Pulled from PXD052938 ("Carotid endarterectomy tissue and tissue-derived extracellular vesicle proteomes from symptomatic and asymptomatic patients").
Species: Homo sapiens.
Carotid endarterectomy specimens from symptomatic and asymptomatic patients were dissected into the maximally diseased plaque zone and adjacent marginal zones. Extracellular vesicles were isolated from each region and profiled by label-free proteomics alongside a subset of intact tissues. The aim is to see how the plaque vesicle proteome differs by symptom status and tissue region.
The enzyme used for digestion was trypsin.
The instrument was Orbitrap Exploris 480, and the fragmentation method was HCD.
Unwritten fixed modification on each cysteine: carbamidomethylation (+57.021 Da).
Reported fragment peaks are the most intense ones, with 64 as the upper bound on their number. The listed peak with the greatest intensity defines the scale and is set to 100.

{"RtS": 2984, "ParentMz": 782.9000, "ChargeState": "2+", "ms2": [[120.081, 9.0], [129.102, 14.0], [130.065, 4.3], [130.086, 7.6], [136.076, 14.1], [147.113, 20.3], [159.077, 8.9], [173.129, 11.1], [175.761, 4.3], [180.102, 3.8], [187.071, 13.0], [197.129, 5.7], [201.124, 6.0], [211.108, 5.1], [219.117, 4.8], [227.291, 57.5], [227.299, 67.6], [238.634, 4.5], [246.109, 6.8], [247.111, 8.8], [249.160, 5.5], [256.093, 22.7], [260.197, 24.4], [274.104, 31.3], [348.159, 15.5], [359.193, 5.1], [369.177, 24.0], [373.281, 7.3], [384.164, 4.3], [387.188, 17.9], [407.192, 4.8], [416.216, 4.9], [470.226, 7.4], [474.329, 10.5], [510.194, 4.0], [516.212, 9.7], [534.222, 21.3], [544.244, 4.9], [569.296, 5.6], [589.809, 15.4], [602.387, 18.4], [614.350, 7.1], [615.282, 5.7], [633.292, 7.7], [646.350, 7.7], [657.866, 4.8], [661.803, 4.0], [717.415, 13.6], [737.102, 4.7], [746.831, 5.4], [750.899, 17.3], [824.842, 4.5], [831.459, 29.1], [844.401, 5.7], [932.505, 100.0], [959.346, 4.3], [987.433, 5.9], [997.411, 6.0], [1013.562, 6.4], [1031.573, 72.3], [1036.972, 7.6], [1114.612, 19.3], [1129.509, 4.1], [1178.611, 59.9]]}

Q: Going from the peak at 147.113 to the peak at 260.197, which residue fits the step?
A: Subtraction gives 113.084, which matches the residue mass of leucine or isoleucine (L/I) (113.084).

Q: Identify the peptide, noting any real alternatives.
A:
  DASLM(+15.99)VTNDGATILK - 99%

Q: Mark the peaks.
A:
147.113,y1
260.197,y2
373.281,y3
474.329,y4
602.387,y6
717.415,y7
831.459,y8
932.505,y9
1031.573,y10
1178.611,y11
589.809,y11²⁺
646.350,y12²⁺
187.071,b2
274.104,b3
387.188,b4
534.222,b5
633.292,b6
129.102,y1-H2O
130.086,y1-NH3
1013.562,y10-H2O
1114.612,y11-CH4SO
614.350,y12-CH4SO²⁺
256.093,b3-H2O
369.177,b4-H2O
470.226,b5-CH4SO
516.212,b5-H2O
569.296,b6-CH4SO
615.282,b6-H2O
159.077,a2
246.109,a3
359.193,a4
750.899,prec-CH4SO²⁺
173.129,int(SL-CO)
201.124,int(SL)
219.117,int(M(+15.99)V-CO)
247.111,int(M(+15.99)V)
348.159,int(SLM(+15.99))

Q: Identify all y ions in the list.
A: y1, y2, y3, y4, y6, y7, y8, y9, y10, y11 and y12.

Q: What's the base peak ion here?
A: The peak at m/z 932.505 is y9: the last 9 residues (TNDGATILK), charge 1+.

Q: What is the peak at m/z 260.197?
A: At m/z 260.197 the ion is y2, which denotes the last 2 residues (LK), charge 1+.